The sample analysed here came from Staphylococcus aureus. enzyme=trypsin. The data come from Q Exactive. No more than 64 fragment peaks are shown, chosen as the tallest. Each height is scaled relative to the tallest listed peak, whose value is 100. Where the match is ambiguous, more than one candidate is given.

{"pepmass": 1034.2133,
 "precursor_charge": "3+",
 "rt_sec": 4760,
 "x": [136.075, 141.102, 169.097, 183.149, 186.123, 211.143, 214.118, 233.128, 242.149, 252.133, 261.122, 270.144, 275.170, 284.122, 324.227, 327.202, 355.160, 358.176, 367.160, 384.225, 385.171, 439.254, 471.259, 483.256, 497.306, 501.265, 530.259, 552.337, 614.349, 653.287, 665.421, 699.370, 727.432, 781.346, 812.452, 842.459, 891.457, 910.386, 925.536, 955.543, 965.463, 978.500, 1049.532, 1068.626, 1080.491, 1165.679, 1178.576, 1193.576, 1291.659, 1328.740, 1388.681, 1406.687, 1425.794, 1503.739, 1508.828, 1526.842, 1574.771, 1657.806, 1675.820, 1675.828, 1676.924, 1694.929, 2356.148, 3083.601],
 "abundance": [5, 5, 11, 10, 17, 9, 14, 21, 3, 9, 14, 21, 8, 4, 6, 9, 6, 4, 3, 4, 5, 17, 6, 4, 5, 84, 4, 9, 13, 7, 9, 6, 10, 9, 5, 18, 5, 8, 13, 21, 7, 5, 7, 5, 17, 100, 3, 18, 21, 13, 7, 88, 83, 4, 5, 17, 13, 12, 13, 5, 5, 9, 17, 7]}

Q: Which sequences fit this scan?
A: NVLGLEGAHSAELDPATPYPIIDLLPEQK, near certain

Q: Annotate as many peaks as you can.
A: imm Y 136.075 | internal-PA-CO 141.102 | internal-PA 169.097 | internal-PI-CO 183.149 | a2 186.123 | internal-PI 211.143 | b2 214.118 | internal-PY-CO 233.128 | internal-PAT-H2O 252.133 | internal-PY 261.122 | internal-PAT 270.144 | y2 275.170 | internal-DPA 284.122 | internal-PII 324.227 | b3 327.202 | internal-PEQ 355.160 | internal-PYP 358.176 | b4 384.225 | internal-DPAT 385.171 | internal-PIID 439.254 | internal-PYPI 471.259 | y4-H2O 483.256 | b5 497.306 | y4 501.265 | internal-PATPY 530.259 | internal-PIIDL 552.337 | y5 614.349 | internal-PIIDLL 665.421 | internal-PYPIID 699.370 | y6 727.432 | y7 842.459 | b9 891.457 | y8 955.543 | b10 978.500 | b11 1049.532 | y9 1068.626 | y10 1165.679 | b12 1178.576 | b13 1291.659 | y11 1328.740 | b14-H2O 1388.681 | b14 1406.687 | y12 1425.794 | b15 1503.739 | y13-H2O 1508.828 | y13 1526.842 | b16 1574.771 | b17-H2O 1657.806 | b17 1675.828 | y15-H2O 1676.924 | y15 1694.929

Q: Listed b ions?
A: b2, b3, b4, b5, b9, b10, b11, b12, b13, b14, b15, b16 and b17.

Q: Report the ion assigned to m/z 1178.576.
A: mz=1178.576; ion=b12; description=the first 12 residues (NVLGLEGAHSAE), charge 1+

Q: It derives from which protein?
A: CTP synthase (pyrG, P65923), residues 395 to 423.